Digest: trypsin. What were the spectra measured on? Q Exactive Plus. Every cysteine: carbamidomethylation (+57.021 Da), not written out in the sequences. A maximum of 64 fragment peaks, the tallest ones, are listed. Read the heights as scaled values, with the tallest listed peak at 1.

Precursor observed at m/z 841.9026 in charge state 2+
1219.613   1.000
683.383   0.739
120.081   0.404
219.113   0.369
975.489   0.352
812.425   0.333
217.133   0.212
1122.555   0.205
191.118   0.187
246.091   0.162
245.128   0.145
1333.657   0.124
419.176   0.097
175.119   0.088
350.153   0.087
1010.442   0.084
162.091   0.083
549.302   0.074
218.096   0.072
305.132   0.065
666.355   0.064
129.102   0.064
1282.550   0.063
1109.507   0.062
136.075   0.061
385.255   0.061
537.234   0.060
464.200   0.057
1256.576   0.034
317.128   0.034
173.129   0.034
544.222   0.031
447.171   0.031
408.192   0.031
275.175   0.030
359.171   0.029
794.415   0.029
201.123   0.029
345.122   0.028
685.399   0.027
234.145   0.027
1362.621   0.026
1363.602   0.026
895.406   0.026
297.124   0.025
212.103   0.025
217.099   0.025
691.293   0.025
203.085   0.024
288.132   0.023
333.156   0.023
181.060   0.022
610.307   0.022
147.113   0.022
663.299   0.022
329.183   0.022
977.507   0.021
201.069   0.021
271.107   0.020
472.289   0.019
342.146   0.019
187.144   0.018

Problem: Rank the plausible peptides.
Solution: FAMNPFYEPNSPIR [confident]

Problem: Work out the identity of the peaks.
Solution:
175.119: y1
385.255: y3
472.289: y4
683.383: y6
812.425: y7
975.489: y8
1122.555: y9
1219.613: y10
610.307: y10++
1333.657: y11
219.113: b2
350.153: b3
464.200: b4
666.355: y6-NH3
794.415: y7-H2O
447.171: b4-NH3
544.222: b5-NH3
691.293: b6-NH3
191.118: a2
203.085: int AM
212.103: int NP
217.133: int PF-CO
218.096: int MN-CO
245.128: int PF
246.091: int MN
317.128: int AMN
359.171: int NPF
408.192: int PFY
537.234: int PFYE
120.081: immonium F
136.075: immonium Y

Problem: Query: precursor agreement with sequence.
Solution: By calculation the m/z is 841.9034, which means an error of -1.0 ppm.